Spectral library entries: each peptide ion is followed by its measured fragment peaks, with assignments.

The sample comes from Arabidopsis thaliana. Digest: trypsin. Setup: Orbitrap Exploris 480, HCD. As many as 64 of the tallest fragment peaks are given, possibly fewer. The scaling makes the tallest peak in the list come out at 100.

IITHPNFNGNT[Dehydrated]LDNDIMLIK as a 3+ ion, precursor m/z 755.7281
120.081 <17> [immonium F]  129.103 <29> [y1-H2O]  130.087 <37> [y1-NH3]  147.113 <68> [y1]  169.134 <12>
195.088 <8>  199.181 <81> [a2]  211.120 <15> [internal-TH-CO]  212.104 <20> [internal-PN]  227.176 <33> [b2]
239.115 <33> [internal-TH]  245.133 <12> [internal-IM]  260.198 <45> [y2]  343.162 <9> [internal-LDN]  345.105 <13> [internal-DND]
352.199 <8> [internal-ITH]  358.217 <9> [internal-IML]  359.173 <8> [internal-PNF]  373.282 <31> [y3]  437.288 <23> [a4]
447.273 <12> [b4-H2O]  458.189 <18> [internal-LDND]  465.283 <36> [b4]  504.323 <38> [y4]  587.291 <9> [b11-H2O 2+]
589.230 <14>  596.797 <8>  617.407 <27> [y5]  630.333 <12>  630.828 <21>
638.846 <14>  639.341 <24>  676.380 <15> [b6]  685.287 <9>  702.314 <17>
712.303 <8>  732.435 <17> [y6]  768.348 <10>  795.455 <8> [a7]  816.382 <17> [b15-NH3 2+]
816.877 <20> [b15-NH3 2+ M+1]  823.450 <20> [b7]  824.892 <25> [b15 2+]  825.389 <35> [b15 2+ M+1]  840.478 <10>
846.478 <34> [y7]  892.941 <9>  900.954 <10> [y16 2+]  901.453 <13> [y16 2+ M+1]  937.494 <19> [b8]
943.497 <8> [y8-H2O]  944.482 <16> [y8-NH3]  961.506 <100> [y8]  972.479 <10>  976.502 <8> [b9-H2O]
994.514 <23> [b9]  1011.541 <8>  1074.593 <19> [y9]  1091.532 <14> [b10-NH3]  1108.557 <21> [b10]
1148.585 <10>  1174.570 <8> [b11-NH3]  1192.582 <11>  1329.683 <10>
Match confidence: 90%

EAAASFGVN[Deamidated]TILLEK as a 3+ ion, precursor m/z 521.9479
120.081 <54> [immonium F]  129.103 <30> [y1-H2O]  130.087 <5> [y1-NH3]  143.082 <8> [internal-AA]  147.113 <17> [y1]
155.082 <11>  157.098 <5> [internal-GV]  171.077 <8>  173.093 <10> [a2]  183.077 <8> [b2-H2O]
187.145 <6>  189.087 <11> [internal-N[Deamidated]T-CO]  199.181 <12> [internal-IL-CO]  201.087 <8> [b2]  205.098 <4> [internal-FG]
207.113 <17> [internal-SF-CO]  212.104 <5> [internal-AAS-H2O]  217.083 <8> [internal-N[Deamidated]T]  226.119 <9>  227.176 <18> [internal-IL]
227.296 <16>  230.115 <4> [internal-AAS]  235.108 <9> [internal-SF]  254.114 <15> [b3-H2O]  258.146 <15> [y2-H2O]
272.125 <8> [b3]  276.156 <19> [y2]  284.162 <5>  292.130 <10> [internal-SFG]  297.157 <8>
312.156 <15> [internal-N[Deamidated]TI-H2O]  325.152 <13> [b4-H2O]  330.167 <18> [internal-N[Deamidated]TI]  363.168 <6> [internal-ASFG]  370.733 <6>
389.241 <25> [y3]  394.173 <13>  407.241 <5> [y7-H2O 2+]  412.183 <15> [b5-H2O]  415.256 <5>
425.241 <8>  430.193 <5> [b5]  443.251 <16> [internal-N[Deamidated]TIL]  474.198 <6>  502.324 <41> [y4]
528.341 <4>  538.326 <5>  541.241 <6>  545.236 <11>  556.334 <8>
563.247 <7>  598.260 <5>  606.290 <4> [a7]  615.409 <33> [y5]  616.274 <14> [b7-H2O]
634.285 <9> [b7]  703.391 <11>  716.456 <16> [y6]  796.447 <7>  813.472 <5> [y7-H2O]
831.484 <100> [y7]  930.552 <6> [y8]  969.564 <5> [y9-H2O]  987.574 <12> [y9]
Match confidence: 99%

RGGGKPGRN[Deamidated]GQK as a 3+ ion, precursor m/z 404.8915
129.103 <100> [y1-H2O]  130.087 <33> [y1-NH3]  147.113 <31> [y1]  157.109 <5>  186.124 <3> [internal-GK]
227.300 <7>  240.135 <5>  258.145 <6> [y2-NH3]  271.153 <5> [b3]  277.164 <6> [b6 2+]
297.157 <3>  300.179 <13> [a4]  319.178 <8>  328.174 <34> [b4]  329.195 <5>
332.194 <24> [y3]  345.200 <16>  346.859 <5>  347.188 <3>  356.190 <4>
361.684 <9>  362.194 <11>  370.197 <4>  370.689 <14> [y7-NH3 2+]  375.214 <4> [b8-NH3 2+]
379.202 <28> [y7 2+]  383.726 <22> [b8 2+]  384.223 <11>  392.732 <62>  393.208 <4>
393.542 <12>  398.888 <17> [prec-H2O 3+]  399.216 <51> [prec-NH3 3+]  426.211 <8> [internal-PGRN[Deamidated]]  432.726 <15> [b9-NH3 2+]
439.242 <12> [b5-NH3]  441.240 <64> [b9 2+]  447.222 <5> [y4]  455.752 <3>  456.269 <38> [b5]
461.239 <4> [b10-NH3 2+]  469.751 <19> [b10 2+]  478.264 <17>  511.269 <5>  511.766 <6>
519.783 <21>  520.280 <23>  525.267 <13> [b11-NH3 2+]  528.782 <3> [y11 2+]  533.780 <44> [b11 2+]
542.294 <9>  542.786 <38>  611.290 <5> [internal-PGRN[Deamidated]GQ]  625.305 <4>  629.302 <6>
643.317 <6> [y6-NH3]  660.344 <8> [y6]  722.359 <6>  739.384 <3>  740.372 <10> [y7-NH3]
743.390 <4>  757.398 <20> [y7]  785.443 <4>  786.443 <8>
Match confidence: 99%

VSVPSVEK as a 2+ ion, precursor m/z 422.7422
120.081 <10>  129.103 <12> [y1-H2O]  130.087 <9> [y1-NH3]  136.076 <3>  141.103 <5>
143.118 <8>  147.113 <23> [y1]  157.098 <3> [internal-PS-CO]  159.105 <4>  159.113 <81> [a2]
167.082 <4> [internal-PS-H2O]  169.098 <10> [b2-H2O]  171.114 <7>  171.149 <2>  175.119 <9>
181.062 <2>  183.114 <3>  185.093 <7> [internal-PS]  185.165 <4>  186.124 <16>
187.108 <54> [b2]  199.072 <4>  213.161 <3>  223.145 <3>  227.067 <5>
227.292 <13>  229.131 <3>  240.135 <4>  244.094 <6>  258.146 <9> [y2-H2O]
260.198 <8>  266.151 <12> [internal-SVP-H2O]  268.167 <11> [b3-H2O]  276.156 <13> [y2]  280.159 <12> [y5 2+]
284.161 <10> [internal-SVP]  286.177 <5> [b3]  329.693 <2> [y6 2+]  355.126 <10>  373.283 <8>
375.225 <9> [y3]  385.209 <4>  409.174 <3>  413.204 <15> [internal-PSVE]  416.262 <13>
431.215 <4>  454.193 <3>  462.257 <10> [y4]  472.242 <3>  487.300 <26>
512.271 <3>  541.301 <7> [y5-H2O]  544.201 <3>  558.337 <41>  559.308 <100> [y5]
600.407 <2>  617.363 <7>  631.234 <16>  645.375 <2>  657.406 <42>
658.387 <18>  731.406 <6>  740.292 <2>  745.410 <35> [y7]
Match confidence: 99%